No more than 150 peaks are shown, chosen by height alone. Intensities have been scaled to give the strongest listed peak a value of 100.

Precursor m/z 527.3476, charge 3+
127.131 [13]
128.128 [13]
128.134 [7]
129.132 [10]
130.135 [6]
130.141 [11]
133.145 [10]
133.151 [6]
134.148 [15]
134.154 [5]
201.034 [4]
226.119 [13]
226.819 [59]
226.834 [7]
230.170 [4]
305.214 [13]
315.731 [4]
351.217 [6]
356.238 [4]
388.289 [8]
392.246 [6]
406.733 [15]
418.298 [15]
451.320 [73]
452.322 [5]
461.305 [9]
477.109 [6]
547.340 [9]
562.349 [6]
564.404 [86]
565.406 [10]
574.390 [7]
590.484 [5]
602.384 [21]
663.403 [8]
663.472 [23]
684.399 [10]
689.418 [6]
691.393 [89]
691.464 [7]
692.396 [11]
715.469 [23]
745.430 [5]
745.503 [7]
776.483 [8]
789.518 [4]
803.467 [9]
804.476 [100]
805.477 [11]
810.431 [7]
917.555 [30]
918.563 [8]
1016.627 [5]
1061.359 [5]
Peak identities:
- 127.131: tag reporter
- 128.128: tag reporter
- 128.134: tag reporter
- 129.132: tag reporter
- 130.135: tag reporter
- 130.141: tag reporter
- 133.145: tag reporter
- 133.151: tag reporter
- 134.148: tag reporter
- 134.154: tag reporter
- 305.214: whole tag
- 418.298: b(1)
- 451.320: y(1)
- 452.322: y(1) 13C
- 562.349: b(3)
- 564.404: y(2)
- 565.406: y(2) 13C
- 663.403: a(4)
- 663.472: y(3)
- 691.393: b(4)
- 692.396: b(4) 13C
- 776.483: a(5)
- 804.476: b(5)
- 805.477: b(5) 13C
- 917.555: b(6)
- 918.563: b(6) 13C
- 1016.627: b(7)
Likeliest peptide: [TMTpro]-LSGELLVLK[TMTpro]
Assignment confidence: likely, 80%
Alternatives: [TMTpro]-ISGELLVLK[TMTpro] - long shot, 20%
The sequence fits with Ile and with Leu.
Neutral mass: 1579.021 Da

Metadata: Organism of origin: Bdellovibrio bacteriovorus HD100. Recorded for this sample: strain: HD100 and K-12 MG1655; material: cell pellet; genotype: wild type; medium: Ca/HEPES buffer. For digestion, trypsin was used. Measured on Orbitrap Fusion Lumos.